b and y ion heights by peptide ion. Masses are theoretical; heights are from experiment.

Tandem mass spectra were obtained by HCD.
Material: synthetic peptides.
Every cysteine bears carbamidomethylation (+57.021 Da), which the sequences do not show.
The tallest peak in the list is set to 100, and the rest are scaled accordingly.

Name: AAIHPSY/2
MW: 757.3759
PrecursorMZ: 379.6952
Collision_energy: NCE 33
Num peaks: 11
143.081 29 b2
182.081 33 y1
269.113 27 y2
289.158 1 b6++
366.166 100 y3
393.224 11 b4
490.277 2 b5
503.225 12 y4
577.309 4 b6
616.309 6 y5
687.346 14 y6

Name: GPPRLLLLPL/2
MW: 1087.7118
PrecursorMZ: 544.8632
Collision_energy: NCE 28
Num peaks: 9
229.155 100 y2
342.239 5 y3
374.247 2 b7++
430.789 2 b8++
479.316 3 b9++
634.404 3 b6
747.488 15 b7
860.572 78 b8
934.645 2 y8

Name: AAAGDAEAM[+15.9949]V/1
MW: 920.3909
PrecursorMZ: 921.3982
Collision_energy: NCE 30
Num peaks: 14
143.081 21 b2
214.119 18 b3
265.122 67 y2
271.140 12 b4
336.159 57 y3
386.167 65 b5
457.204 45 b6
465.201 12 y4
536.238 10 y5
586.247 100 b7
657.284 65 b8
708.287 8 y7
779.324 12 y8
804.319 23 b9